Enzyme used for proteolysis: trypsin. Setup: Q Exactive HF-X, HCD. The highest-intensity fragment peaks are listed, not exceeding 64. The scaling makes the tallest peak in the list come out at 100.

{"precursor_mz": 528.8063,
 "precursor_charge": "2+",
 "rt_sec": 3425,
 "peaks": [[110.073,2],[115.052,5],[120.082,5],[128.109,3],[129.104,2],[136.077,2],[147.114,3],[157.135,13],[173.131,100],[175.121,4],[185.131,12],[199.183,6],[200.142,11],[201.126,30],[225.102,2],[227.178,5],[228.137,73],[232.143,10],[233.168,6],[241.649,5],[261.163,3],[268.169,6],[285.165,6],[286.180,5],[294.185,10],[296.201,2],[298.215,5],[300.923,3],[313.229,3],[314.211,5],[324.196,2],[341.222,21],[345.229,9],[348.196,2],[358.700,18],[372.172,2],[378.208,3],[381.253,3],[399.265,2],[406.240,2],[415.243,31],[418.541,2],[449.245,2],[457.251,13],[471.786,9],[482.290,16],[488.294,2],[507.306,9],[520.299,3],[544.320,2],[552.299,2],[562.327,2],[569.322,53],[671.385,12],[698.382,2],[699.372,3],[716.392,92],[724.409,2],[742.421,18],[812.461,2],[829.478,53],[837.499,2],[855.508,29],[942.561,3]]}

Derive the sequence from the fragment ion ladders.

Precursor m/z 528.8063, charge 2+, neutral mass 1055.598 Da.

Here is the y series, read from the C-terminus and starting from water plus a proton (19.018):
y1 175.121: +156.103 = R
y2 232.143: +57.022 = G
y3 345.229: +113.086 = L/I
y4 482.290: +137.061 = H
y5 569.322: +87.032 = S
y6 716.392: +147.070 = F
y7 829.478: +113.086 = L/I
y8 942.561: +113.083 = L/I
The last y ion falls 114.04 short of MH+, which corresponds to a mass that would fit N, or G + G

b series | from N-terminus | start H+ (1.007):
b ion 115.052: +114.045 = a mass that would fit N, or G + G
b ion 228.137: +113.085 = L/I
b ion 341.222: +113.085 = L/I
b ion 488.294: +147.072 = F

From these steps alone: [114.045]LLFSHLGR. L is written for L/I.

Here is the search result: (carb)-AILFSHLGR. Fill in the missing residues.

(carb)-A accounts for the 114.045 gap (calc. 114.043).
Peptide mass: 1055.588 Da (calculated).

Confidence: fairly high, 85%
Matched peaks: 175.121 y1 | 232.143 y2 | 345.229 y3 | 482.290 y4 | 241.649 y4++ | 569.322 y5 | 285.165 y5++ | 716.392 y6 | 358.700 y6++ | 829.478 y7 | 415.243 y7++ | 942.561 y8 | 471.786 y8++ | 115.052 b1 | 228.137 b2 | 341.222 b3 | 488.294 b4 | 552.299 y5-NH3 | 698.382 y6-H2O | 699.372 y6-NH3 | 406.240 y7-H2O++ | 200.142 a2 | 313.229 a3 | 520.299 precursor-NH3++ | 199.183 int(IL-CO) | 225.102 int(SH) | 227.178 int(IL) | 233.168 int(LF-CO) | 261.163 int(LF) | 348.196 int(LFS) | 372.172 int(FSH) | 110.073 imm. H | 120.082 imm. F